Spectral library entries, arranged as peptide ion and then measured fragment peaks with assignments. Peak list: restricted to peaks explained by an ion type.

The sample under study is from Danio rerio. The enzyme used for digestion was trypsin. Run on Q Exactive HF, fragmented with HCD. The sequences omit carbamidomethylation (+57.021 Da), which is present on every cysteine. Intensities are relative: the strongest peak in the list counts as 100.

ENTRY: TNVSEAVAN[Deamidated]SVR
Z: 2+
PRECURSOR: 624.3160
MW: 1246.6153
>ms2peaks
175.119 / 14 "y1+"; 216.098 / 100 "b2+"
217.082 / 16 "internal SE"; 315.166 / 16 "b3+"
361.220 / 16 "y3+"; 476.250 / 6 "y4+"
547.287 / 22 "y5+"; 646.356 / 24 "y6+"
717.392 / 34 "y7+"; 846.437 / 25 "y8+"
933.466 / 87 "y9+"; 1032.532 / 27 "y10+"
$$$$
Match probability: 99%

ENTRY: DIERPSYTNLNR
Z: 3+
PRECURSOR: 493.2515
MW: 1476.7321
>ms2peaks
136.076 / 20 "Imm-Y"; 175.119 / 10 "y1+"
201.124 / 100 "a2+"; 229.118 / 10 "b2+"
272.136 / 4 "y2-NH3+"; 286.152 / 7 "internal ER"
289.161 / 7 "y2+"; 402.246 / 10 "y3+"
482.749 / 3 "y8++"; 499.267 / 5 "y4-NH3+"
514.265 / 3 "b4+"; 516.290 / 24 "y4+"
551.795 / 3 "y9-H2O++"; 552.286 / 4 "y9-NH3++"
560.798 / 13 "y9++"; 600.313 / 3 "y5-NH3+"
616.314 / 18 "y10-H2O++"; 616.810 / 21 "y10-NH3++"
617.330 / 19 "y5+"; 625.319 / 82 "y10++"
670.354 / 2 "a6+"; 680.335 / 5 "b6-H2O+"
698.348 / 13 "b6+"; 833.418 / 8 "a7+"
861.414 / 10 "b7+"; 944.452 / 3 "b8-H2O+"
964.486 / 11 "y8+"; 1076.507 / 3 "b9+"
$$$$
Match probability: 99%

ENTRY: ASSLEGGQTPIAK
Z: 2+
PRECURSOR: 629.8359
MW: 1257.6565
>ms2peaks
129.103 / 34 "y1-H2O+"; 147.113 / 20 "y1+"
159.077 / 10 "b2+"; 201.124 / 20 "y2-NH3+"
218.150 / 15 "y2+"; 228.098 / 40 "b3-H2O+"
230.114 / 84 "internal QT"; 243.135 / 9 "internal LE"
246.108 / 14 "b3+"; 341.183 / 13 "b4-H2O+"
428.288 / 46 "y4+"; 529.337 / 12 "y5+"
714.419 / 18 "y7+"; 771.437 / 100 "y8+"
882.470 / 14 "y9-H2O+"; 900.482 / 67 "y9+"
1013.570 / 11 "y10+"; 1100.595 / 10 "y11+"
$$$$
Match probability: 99%

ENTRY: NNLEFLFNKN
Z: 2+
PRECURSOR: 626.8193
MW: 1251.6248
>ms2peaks
120.081 / 100 "Imm-F"; 133.061 / 11 "y1+"
212.067 / 25 "b2-NH3+"; 229.094 / 70 "b2+"
243.146 / 18 "y2-H2O+"; 261.157 / 30 "y2+"
262.119 / 14 "internal FN"; 325.150 / 17 "b3-NH3+"
342.178 / 23 "b3+"; 375.206 / 18 "internal LFN"
522.268 / 20 "y4+"; 635.350 / 19 "y5+"
782.421 / 23 "y6+"; 894.445 / 11 "y7-NH3+"
911.455 / 12 "y7+"; 1024.552 / 14 "y8+"
$$$$
Match probability: 99%